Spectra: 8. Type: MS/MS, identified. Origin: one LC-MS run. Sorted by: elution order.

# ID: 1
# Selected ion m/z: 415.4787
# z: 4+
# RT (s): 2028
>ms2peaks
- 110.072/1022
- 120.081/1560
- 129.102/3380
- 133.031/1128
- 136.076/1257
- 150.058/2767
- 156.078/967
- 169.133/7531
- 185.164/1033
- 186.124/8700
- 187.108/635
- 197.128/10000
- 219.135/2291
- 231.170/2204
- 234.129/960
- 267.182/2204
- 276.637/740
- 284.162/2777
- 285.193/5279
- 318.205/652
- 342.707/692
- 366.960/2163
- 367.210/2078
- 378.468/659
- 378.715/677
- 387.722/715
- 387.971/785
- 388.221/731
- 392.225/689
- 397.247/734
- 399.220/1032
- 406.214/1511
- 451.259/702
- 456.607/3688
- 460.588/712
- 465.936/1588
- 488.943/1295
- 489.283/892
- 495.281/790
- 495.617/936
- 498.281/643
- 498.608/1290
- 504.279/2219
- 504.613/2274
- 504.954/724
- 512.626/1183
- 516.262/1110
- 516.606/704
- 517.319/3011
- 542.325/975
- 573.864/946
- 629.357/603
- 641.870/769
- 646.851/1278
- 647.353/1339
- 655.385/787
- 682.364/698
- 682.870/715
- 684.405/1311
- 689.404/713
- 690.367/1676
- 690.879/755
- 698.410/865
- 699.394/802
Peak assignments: {"y1 +M": 150.058, "b5^2": 276.637, "b11^2": 641.870, "b12^2 +L": 698.410, "b12^3": 465.936, "b6-H2O": 647.353, "b12-H2O^2": 689.404, "imm. H": 110.072, "imm. Y": 136.076}
Peptide: SNRHGLIRKYGLNM, fairly high, 90%
Mods: none
Chemical formula: C71H119N25O19S
From protein: Small ribosomal subunit protein uS14 (RPS29, P62273)
Residues whose order the peaks leave open: S1-G5, L6-G11

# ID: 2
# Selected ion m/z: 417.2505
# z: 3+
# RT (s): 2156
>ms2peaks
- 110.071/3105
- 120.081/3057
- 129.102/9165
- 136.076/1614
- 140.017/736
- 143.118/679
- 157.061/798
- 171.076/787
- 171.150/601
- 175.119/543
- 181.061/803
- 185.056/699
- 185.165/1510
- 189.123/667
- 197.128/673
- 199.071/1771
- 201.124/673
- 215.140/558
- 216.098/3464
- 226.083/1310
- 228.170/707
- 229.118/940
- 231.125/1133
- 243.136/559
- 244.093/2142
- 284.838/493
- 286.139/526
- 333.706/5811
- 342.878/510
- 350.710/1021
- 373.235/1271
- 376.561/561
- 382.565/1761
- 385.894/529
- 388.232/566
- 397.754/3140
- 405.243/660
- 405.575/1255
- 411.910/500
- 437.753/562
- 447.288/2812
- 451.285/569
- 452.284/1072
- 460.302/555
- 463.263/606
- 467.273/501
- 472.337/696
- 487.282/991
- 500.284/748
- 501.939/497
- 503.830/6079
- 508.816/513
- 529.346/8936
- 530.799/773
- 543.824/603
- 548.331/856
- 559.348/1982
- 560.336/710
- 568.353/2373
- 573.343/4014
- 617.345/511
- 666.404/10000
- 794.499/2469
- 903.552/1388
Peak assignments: {"y5": 529.346, "y6 +H": 666.404, "y6^2": 333.706, "y7 +K": 794.499, "y7^2": 397.754, "y8^2 +V": 447.288, "y9^2 +L": 503.830, "y10^2 +E": 568.353, "b2 +NE": 244.093, "y10-H2O^2": 559.348, "b2-H2O": 226.083, "a2": 216.098, "EL-CO internal": 215.140, "VK internal": 228.170, "EL internal": 243.136, "imm. H": 110.071}
Peptide: NELVKHGLRAL, high, 99%
Mods: none
Chemical formula: C55H96N18O15
From protein: Proteasome subunit alpha type-1 (PSMA1, P25786)
Residues whose order the peaks leave open: G7-L11

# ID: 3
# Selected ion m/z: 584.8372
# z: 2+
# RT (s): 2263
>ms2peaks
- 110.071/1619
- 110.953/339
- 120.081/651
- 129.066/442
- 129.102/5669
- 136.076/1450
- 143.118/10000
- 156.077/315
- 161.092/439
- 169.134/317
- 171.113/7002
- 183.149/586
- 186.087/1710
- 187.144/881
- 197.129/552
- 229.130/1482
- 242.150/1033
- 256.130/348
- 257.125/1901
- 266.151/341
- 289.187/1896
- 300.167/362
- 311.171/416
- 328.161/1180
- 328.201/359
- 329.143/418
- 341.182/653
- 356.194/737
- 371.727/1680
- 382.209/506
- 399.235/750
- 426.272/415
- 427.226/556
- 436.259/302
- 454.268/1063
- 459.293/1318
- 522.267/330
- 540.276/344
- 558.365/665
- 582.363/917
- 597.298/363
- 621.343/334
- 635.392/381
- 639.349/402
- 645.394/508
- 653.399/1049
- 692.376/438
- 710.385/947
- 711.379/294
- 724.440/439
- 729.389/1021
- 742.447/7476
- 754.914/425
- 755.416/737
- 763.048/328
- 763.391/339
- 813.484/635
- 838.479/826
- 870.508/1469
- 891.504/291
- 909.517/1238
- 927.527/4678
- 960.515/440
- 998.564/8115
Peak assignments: {"y2 +AA": 161.092, "y3 +K": 289.187, "y5 +GI": 459.293, "y6 +V": 558.365, "y7 +S": 645.394, "y8 +P": 742.447, "y8^2": 371.727, "y9 +A": 813.484, "y10 +G": 870.508, "y11 +G": 927.527, "y12 +A": 998.564, "b2 +AV": 171.113, "b3 +A": 242.150, "b5 +GG": 356.194, "b6 +A": 427.226, "b9 +PSV": 710.385, "y8-H2O": 724.440, "y11-H2O": 909.517, "b9-H2O": 692.376, "a2": 143.118, "a5": 328.201, "a6": 399.235, "AG internal": 129.066, "AGG internal": 186.087, "APS internal": 256.130, "AGGA internal": 257.125, "PSVG internal": 341.182, "PSVGI internal": 454.268, "PSVGIK internal": 582.363}
Peptide: AVAGGAPSVGIKAA, high, 99%
Mods: none
Chemical formula: C51H89N15O16
From protein: Proteasome subunit alpha type-2 (PSMA2, P25787)
Residues whose order the peaks leave open: A1-V2, G10-I11

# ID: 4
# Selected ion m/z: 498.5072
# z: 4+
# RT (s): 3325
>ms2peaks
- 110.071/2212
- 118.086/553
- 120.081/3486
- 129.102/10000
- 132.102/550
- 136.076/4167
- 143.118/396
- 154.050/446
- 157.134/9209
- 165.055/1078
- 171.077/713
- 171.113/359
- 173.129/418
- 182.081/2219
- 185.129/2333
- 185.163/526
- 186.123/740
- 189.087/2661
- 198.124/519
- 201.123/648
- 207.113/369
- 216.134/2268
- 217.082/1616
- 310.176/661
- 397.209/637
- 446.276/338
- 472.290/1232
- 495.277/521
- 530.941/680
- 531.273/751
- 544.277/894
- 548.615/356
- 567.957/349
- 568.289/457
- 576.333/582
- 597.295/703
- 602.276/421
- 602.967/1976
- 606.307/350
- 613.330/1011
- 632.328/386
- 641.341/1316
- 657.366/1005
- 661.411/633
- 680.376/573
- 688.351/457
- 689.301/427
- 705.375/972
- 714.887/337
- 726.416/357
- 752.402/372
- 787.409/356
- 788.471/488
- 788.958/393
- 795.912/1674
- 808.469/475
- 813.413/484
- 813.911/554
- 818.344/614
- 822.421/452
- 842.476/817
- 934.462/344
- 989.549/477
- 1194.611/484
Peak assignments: {"y1 +Y": 182.081, "y2 +K": 310.176, "y3 +S": 397.209, "y4 +F": 544.277, "y5 +L": 657.366, "y7 +GK": 842.476, "y8 +F": 989.549, "y8^2": 495.277, "y11^2 +EQE": 688.351, "y12^2 +K": 752.402, "y13^2 +S": 795.912, "y13^3": 530.941, "y15^3 +SE": 602.967, "b2 +AL": 185.129, "y13-NH3^2": 787.409, "a2": 157.134, "LS-CO internal": 173.129, "GK internal": 186.123, "SE-CO internal": 189.087, "SK-H2O internal": 198.124, "LS internal": 201.123, "SK internal": 216.134, "SE internal": 217.082, "FGKL internal": 446.276, "imm. F": 120.081, "imm. Y": 136.076, "y13^3 M+1": 531.273}
Peptide: ALSESKEQEFGKLFSKY, high, 99%
Mods: none
Chemical formula: C91H139N21O29
From protein: Protein MEMO1 (MEMO1, Q9Y316)
Residues whose order the peaks leave open: A1-L2, S3-E4, E7-E9, G11-K12

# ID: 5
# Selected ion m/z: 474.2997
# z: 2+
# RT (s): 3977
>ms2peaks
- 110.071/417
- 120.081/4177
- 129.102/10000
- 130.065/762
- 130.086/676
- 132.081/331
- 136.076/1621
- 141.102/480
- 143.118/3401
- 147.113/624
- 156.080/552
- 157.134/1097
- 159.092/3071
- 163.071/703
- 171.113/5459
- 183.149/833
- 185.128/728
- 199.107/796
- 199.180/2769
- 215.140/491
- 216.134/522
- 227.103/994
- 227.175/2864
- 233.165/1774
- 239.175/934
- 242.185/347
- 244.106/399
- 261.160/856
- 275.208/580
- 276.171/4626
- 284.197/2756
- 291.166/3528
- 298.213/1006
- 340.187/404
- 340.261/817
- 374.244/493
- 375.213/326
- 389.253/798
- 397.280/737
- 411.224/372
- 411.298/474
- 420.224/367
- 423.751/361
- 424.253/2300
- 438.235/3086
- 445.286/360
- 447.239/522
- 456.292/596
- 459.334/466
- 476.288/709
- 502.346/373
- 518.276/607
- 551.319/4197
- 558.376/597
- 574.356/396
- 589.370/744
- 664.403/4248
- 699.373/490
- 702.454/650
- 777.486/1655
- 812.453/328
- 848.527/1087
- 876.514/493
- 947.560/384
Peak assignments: {"y2 +SG": 163.071, "y3 +K": 291.166, "y4 +F": 438.235, "y5 +L": 551.319, "y6 +L": 664.403, "y7 +I": 777.486, "y8 +A": 848.527, "b2 +VA": 171.113, "b3 +I": 284.197, "b4 +L": 397.280, "y4-H2O": 420.224, "a2": 143.118, "AI-CO internal": 157.134, "AI internal": 185.128, "IL-CO internal": 199.180, "KS internal": 216.134, "IL internal": 227.175, "LF-CO internal": 233.165, "LF internal": 261.160, "FK internal": 276.171, "AIL internal": 298.213, "ILL internal": 340.261, "LLF internal": 374.244, "LFK internal": 389.253, "AILL internal": 411.298, "LFKS internal": 476.288, "imm. F": 120.081}
Peptide: VAILLFKSG, high, 99%
Mods: none
Chemical formula: C46H78N10O11
Residues whose order the peaks leave open: S8-G9

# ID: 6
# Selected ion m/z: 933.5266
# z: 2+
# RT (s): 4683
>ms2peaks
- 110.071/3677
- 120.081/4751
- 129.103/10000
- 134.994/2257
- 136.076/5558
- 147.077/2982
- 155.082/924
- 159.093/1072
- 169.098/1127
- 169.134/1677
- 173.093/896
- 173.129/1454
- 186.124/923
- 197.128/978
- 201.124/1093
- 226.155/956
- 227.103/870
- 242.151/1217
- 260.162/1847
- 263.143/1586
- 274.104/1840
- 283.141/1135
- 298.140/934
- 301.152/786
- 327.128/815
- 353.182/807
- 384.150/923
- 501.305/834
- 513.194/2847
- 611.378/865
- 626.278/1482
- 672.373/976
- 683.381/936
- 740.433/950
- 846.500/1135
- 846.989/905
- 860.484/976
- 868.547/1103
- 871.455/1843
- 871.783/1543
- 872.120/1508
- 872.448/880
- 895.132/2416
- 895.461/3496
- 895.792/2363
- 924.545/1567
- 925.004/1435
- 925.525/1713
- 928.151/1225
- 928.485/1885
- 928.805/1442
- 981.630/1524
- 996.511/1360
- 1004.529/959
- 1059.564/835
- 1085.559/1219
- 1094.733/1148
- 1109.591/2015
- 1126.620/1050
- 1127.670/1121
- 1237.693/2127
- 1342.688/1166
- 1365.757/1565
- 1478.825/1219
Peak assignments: {"y1 +Q": 147.077, "y2 +L": 260.162, "y5 +IGA": 501.305, "y10": 1127.670, "b3 +(pyro)-QQS": 327.128, "b4 +G": 384.150, "b5 +E": 513.194, "b6 +L": 626.278, "b9 +LTR": 996.511, "b10 +L": 1109.591, "b11 +K": 1237.693, "b12 +Q": 1365.757, "b12^2": 683.381, "b13 +I": 1478.825, "b16^2 +GAL": 860.484, "y2-H2O": 242.151, "y7-NH3": 740.433, "precursor-NH3^2": 925.004, "SGE internal": 274.104}
Peptide: (pyro)-QQSGELLTRLKQIGALQ, high, 98%
Mods: cyclisation to pyroglutamate on the N-terminus
Chemical formula: C81H140N24O26
From protein: Glutaredoxin-1 (GLRX, P35754)
Residues whose order the peaks leave open: Q1-S3, T8-R9, G14-A15

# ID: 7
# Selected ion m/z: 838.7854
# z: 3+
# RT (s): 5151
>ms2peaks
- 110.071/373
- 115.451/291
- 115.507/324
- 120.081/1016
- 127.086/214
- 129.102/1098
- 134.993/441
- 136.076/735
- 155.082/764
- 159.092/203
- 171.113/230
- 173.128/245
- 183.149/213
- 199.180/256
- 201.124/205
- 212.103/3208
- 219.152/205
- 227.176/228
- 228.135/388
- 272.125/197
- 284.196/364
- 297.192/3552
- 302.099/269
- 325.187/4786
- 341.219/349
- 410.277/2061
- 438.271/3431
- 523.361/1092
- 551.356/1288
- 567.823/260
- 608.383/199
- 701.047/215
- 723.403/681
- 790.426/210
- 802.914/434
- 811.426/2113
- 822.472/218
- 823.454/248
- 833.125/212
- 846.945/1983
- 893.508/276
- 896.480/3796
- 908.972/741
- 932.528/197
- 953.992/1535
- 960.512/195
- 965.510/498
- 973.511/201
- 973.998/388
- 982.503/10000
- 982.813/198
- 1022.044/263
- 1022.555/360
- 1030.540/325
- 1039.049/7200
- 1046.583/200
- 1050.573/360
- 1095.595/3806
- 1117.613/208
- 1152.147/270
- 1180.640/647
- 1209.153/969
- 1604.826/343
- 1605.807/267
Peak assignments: {"y10^2": 567.823, "y14^2": 811.426, "y15^2 +A": 846.945, "y16^2 +V": 896.480, "y17^2 +D": 953.992, "y18^2 +G": 982.503, "y19^2 +L": 1039.049, "y20^2 +L": 1095.595, "y22^2 +GL": 1180.640, "y23^2 +G": 1209.153, "b2 +PG": 155.082, "b3 +G": 212.103, "b4 +L": 325.187, "b5 +L": 438.271, "b6 +L": 551.356, "b7 +G": 608.383, "b8 +D": 723.403, "b9 +V": 822.472, "b10 +A": 893.508, "y8-NH3": 932.528, "y9-NH3": 1046.583, "y10-NH3": 1117.613, "y14-NH3": 1604.826, "y14-NH3^2": 802.914, "y18-NH3^2": 973.998, "y19-NH3^2": 1030.540, "a2": 127.086, "a4": 297.192, "a5": 410.277, "a6": 523.361, "GL internal": 171.113, "TV-CO internal": 173.128, "LL-CO internal": 199.180, "TV internal": 201.124, "LL internal": 227.176, "GGL internal": 228.135, "GDV internal": 272.125, "GLL internal": 284.196, "GGLL internal": 341.219, "imm. F": 120.081}
Peptide: PGGLLLGDVAPNFEANTTVGRIRF, fairly high, 90%
Mods: none
Chemical formula: C113H180N32O33
From protein: Peroxiredoxin-6 (PRDX6, P30041)
Residues whose order the peaks leave open: P11-E14, A15-F24

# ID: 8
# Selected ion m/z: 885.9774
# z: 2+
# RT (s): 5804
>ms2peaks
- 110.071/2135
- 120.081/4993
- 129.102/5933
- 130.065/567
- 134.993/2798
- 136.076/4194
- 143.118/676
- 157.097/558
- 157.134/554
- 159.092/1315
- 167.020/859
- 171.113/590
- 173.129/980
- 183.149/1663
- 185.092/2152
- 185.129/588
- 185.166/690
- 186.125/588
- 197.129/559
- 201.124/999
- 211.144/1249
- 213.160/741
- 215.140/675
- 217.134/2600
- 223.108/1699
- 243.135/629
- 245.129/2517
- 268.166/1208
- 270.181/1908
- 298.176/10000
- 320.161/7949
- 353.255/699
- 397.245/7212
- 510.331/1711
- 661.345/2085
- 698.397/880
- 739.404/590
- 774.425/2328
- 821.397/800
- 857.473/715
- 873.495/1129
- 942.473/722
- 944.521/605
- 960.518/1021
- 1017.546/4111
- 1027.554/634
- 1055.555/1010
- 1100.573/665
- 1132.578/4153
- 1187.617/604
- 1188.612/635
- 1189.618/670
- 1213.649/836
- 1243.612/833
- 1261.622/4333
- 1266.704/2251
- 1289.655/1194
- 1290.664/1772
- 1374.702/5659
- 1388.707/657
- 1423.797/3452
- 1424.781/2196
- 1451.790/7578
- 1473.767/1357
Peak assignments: {"y2 +FG": 223.108, "y3 +P": 320.161, "y6 +RGQ": 661.345, "y7 +L": 774.425, "y8 +V": 873.495, "y9 +S": 960.518, "y10 +G": 1017.546, "y11 +D": 1132.578, "y12 +E": 1261.622, "y13 +L": 1374.702, "y14 +V": 1473.767, "b2 +(ac)-AA": 185.092, "b3 +L": 298.176, "b4 +V": 397.245, "b5 +L": 510.331, "b12": 1266.704, "b14 +GQ": 1451.790, "y12-H2O": 1243.612, "a2": 157.097, "a3": 270.181, "a14": 1423.797, "AL-CO internal": 157.134, "AL internal": 185.129, "LV-CO internal": 185.166, "LV internal": 213.160, "LE-CO internal": 215.140, "PF-CO internal": 217.134, "LE internal": 243.135, "PF internal": 245.129, "imm. F": 120.081}
Peptide: (ac)-AALVLEDGSVLRGQPFG, fairly high, 90%
Mods: acetylation on the N-terminus
Chemical formula: C79H127N21O25
From protein: Multifunctional protein CAD (CAD, P27708)
Residues whose order the peaks leave open: A1-A2, G13-Q14, F16-G17

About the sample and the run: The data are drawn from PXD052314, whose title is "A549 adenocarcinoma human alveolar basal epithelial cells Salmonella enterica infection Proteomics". Species listed for the study: Escherichia coli and Homo sapiens. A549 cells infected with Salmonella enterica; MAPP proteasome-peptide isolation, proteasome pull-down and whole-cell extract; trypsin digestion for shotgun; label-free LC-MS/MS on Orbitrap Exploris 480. Sample conditions: strain: A549; material: cells. The peptides were measured without protease digestion. Fragment spectra were generated by HCD and measured on Orbitrap Exploris 480.